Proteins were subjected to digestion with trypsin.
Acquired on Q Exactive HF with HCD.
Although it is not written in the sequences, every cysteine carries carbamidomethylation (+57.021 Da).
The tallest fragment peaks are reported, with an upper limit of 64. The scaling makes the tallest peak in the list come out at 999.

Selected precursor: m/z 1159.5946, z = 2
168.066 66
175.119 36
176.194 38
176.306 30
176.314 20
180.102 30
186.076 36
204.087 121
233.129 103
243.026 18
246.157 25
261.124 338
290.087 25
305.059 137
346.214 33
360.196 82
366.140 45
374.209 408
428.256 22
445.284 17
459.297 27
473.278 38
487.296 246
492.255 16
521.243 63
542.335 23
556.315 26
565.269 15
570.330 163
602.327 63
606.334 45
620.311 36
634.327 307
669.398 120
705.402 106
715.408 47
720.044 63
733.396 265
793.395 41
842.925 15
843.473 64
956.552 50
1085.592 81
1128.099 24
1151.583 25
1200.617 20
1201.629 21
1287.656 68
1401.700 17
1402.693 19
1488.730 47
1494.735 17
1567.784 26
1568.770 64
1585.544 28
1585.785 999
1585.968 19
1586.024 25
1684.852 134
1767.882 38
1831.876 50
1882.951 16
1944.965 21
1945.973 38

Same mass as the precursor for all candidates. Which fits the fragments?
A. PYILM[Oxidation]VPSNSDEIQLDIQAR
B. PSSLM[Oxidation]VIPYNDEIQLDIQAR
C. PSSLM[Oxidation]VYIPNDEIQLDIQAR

Chosen: A (PYILM[Oxidation]VPSNSDEIQLDIQAR). Matching the b and y ions to the spectrum gives 22 for A, 12 for B and 12 for C.

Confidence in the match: secure, 99%
Ion assignments:
175.119,y1
246.157,y2
602.327,y5
715.408,y6
843.473,y7
956.552,y8
1085.592,y9
1200.617,y10
1287.656,y11
1401.700,y12
1488.730,y13
1585.785,y14
793.395,y14^2
1684.852,y15
842.925,y15^2
261.124,b2
374.209,b3
487.296,b4
634.327,b5
733.396,b6
1831.876,b16
1944.965,b17
1567.784,y14-18
1568.770,y14-17
1767.882,y16-64
570.330,b5-64
669.398,b6-64
233.129,a2
346.214,a3
459.297,a4
606.334,a5
705.402,a6
360.196,int(LM[Oxidation]V)
473.278,int(ILM[Oxidation]V)
1201.629,y10+i
1402.693,y12+i
1945.973,b17+i